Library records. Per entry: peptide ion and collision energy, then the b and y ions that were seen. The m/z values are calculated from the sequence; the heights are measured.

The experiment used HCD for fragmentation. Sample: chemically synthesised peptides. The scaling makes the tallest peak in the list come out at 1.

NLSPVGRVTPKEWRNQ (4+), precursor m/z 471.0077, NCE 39
957.490, 0.23 (y(7))
860.437, 0.21 (y(6))
783.929, 0.28 (y(13)++)
735.402, 0.66 (y(12)++)
732.342, 0.78 (y(5))
685.868, 0.44 (y(11)++)
603.300, 1.00 (y(4))
551.966, 0.08 (y(14)+++)
522.955, 0.33 (y(13)+++)
490.604, 0.08 (y(12)+++)
479.249, 0.20 (y(7)++)
457.581, 0.13 (y(11)+++)
417.220, 0.18 (y(3))
412.219, 0.04 (b(4))
315.166, 0.05 (b(3))
261.119, 0.04 (y(2))
228.134, 0.23 (b(2))
147.076, 0.64 (y(1))

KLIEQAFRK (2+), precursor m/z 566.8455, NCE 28
1004.589, 0.59 (y(8))
986.578, 0.03 (b(8))
891.505, 1.00 (y(7))
830.477, 0.03 (b(7))
778.421, 0.61 (y(6))
683.409, 0.02 (b(6))
649.378, 0.32 (y(5))
612.372, 0.02 (b(5))
521.319, 0.14 (y(4))
502.798, 0.98 (y(8)++)
493.793, 0.14 (b(8)++)
484.313, 0.06 (b(4))
450.282, 0.06 (y(3))
446.256, 0.22 (y(7)++)
389.714, 0.02 (y(6)++)
355.270, 0.16 (b(3))
303.214, 0.05 (y(2))
242.186, 0.15 (b(2))
147.113, 0.05 (y(1))

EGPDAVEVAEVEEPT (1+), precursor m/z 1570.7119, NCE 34
1096.516, 0.09 (b(11))
997.447, 0.29 (b(10))
868.405, 0.50 (b(9))
797.368, 0.54 (b(8))
698.299, 0.87 (b(7))
569.257, 1.00 (b(6))
470.188, 0.67 (b(5))
399.151, 0.26 (b(4))
284.124, 0.67 (b(3))
217.118, 0.26 (y(2))
187.071, 0.05 (b(2))
120.066, 0.03 (y(1))

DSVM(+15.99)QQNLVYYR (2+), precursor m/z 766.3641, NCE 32
1230.594, 0.20 (y(9))
1083.558, 0.62 (y(8))
955.500, 0.46 (y(7))
932.414, 0.07 (b(8))
827.441, 0.49 (y(6))
713.398, 0.19 (y(5))
705.287, 0.05 (b(6))
615.800, 0.06 (y(9)++)
600.314, 0.40 (y(4))
577.229, 0.04 (b(5))
501.246, 1.00 (y(3))
449.170, 0.15 (b(4))
338.182, 0.39 (y(2))
302.135, 0.23 (b(3))
203.066, 0.14 (b(2))
175.119, 0.32 (y(1))

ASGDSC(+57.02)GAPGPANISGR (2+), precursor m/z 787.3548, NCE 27
1255.537, 0.03 (b(14))
1243.585, 0.03 (y(13))
1156.553, 0.06 (y(12))
1028.410, 0.02 (b(12))
996.522, 0.11 (y(11))
939.501, 0.07 (y(10))
868.464, 1.00 (y(9))
860.320, 0.02 (b(10))
771.411, 0.05 (y(8))
714.389, 0.04 (y(7))
708.320, 0.02 (y(15)++)
706.246, 0.19 (b(8))
635.209, 0.04 (b(7))
622.296, 0.01 (y(13)++)
578.188, 0.02 (b(6))
546.299, 0.03 (y(5))
434.735, 0.04 (y(9)++)
432.257, 0.02 (y(4))
418.157, 0.02 (b(5))
331.125, 0.03 (b(4))
319.172, 0.07 (y(3))
232.140, 0.03 (y(2))
216.098, 0.01 (b(3))
175.119, 0.02 (y(1))
159.076, 0.01 (b(2))

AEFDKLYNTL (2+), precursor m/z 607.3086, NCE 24
1142.573, 0.01 (y(9))
1082.515, 0.16 (b(9))
1013.530, 0.89 (y(8))
981.468, 0.38 (b(8))
867.425, 0.39 (b(7))
866.462, 0.24 (y(7))
751.435, 0.09 (y(6))
704.361, 0.17 (b(6))
623.340, 0.03 (y(5))
591.277, 0.08 (b(5))
571.790, 0.01 (y(9)++)
541.761, 0.33 (b(9)++)
510.256, 0.08 (y(4))
507.269, 0.12 (y(8)++)
491.237, 0.09 (b(8)++)
463.182, 0.06 (b(4))
434.216, 0.01 (b(7)++)
348.155, 0.07 (b(3))
347.193, 0.12 (y(3))
233.150, 0.44 (y(2))
201.087, 1.00 (b(2))
132.102, 0.16 (y(1))